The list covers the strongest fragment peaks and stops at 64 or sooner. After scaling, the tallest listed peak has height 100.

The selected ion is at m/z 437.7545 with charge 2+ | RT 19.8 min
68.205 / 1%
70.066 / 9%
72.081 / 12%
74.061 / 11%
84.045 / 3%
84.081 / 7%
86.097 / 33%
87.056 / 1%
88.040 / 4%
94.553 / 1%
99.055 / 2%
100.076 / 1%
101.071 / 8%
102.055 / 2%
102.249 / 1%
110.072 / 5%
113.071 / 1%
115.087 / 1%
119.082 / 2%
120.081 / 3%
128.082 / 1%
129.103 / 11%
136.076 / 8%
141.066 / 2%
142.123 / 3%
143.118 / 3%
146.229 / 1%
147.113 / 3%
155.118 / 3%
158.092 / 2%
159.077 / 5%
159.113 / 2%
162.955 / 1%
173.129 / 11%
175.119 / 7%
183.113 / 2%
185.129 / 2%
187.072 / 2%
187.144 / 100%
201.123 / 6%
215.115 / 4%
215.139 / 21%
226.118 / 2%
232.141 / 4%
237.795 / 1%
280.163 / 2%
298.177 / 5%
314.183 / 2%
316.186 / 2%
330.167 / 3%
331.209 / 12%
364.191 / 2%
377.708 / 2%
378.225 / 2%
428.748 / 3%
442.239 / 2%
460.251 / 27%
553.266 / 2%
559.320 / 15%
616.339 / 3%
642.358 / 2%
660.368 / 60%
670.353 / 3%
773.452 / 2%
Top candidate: TLTVEVGR (high)
Mods: none
Elemental formula: C37H67N11O13
Theoretical neutral mass: 873.4920 Da
Intensity explained: 77%
Backbone bonds with an ion: 7 of 7
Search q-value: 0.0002
From protein: Polyribonucleotide nucleotidyltransferase (pnp, B0M9S4)
Residues the ladder does not order: none
Ions assigned: 72.081 (imm V) | 74.061 (a1) | 84.045 (imm E-H2O) | 86.097 (imm L/I) | 102.055 (imm E) | 158.092 (y1-NH3) | 173.129 (int(TV-CO)) | 175.119 (y1) | 183.113 (int(TV-H2O)) | 187.144 (a2) | 201.123 (int(TV)) | 215.115 (y2-NH3) | 215.139 (b2) | 232.141 (y2) | 280.163 (y5²⁺) | 298.177 (b3-H2O) | 314.183 (y3-NH3) | 316.186 (b3) | 330.167 (int(TVE)) | 331.209 (y3) | 378.225 (y7-H2O²⁺) | 428.748 (p-H2O²⁺) | 442.239 (y4-H2O) | 460.251 (y4) | 559.320 (y5) | 642.358 (y6-H2O) | 660.368 (y6) | 773.452 (y7)

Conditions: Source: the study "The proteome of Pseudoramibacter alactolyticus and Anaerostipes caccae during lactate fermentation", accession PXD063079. Organisms in this study: Anaerostipes caccae and Pseudoramibacter alactolyticus. Experimental condition: material: cells; time: mid-exponential phase. The proteins underwent trypsin digestion. MS/MS on Q Exactive, fragmentation by HCD.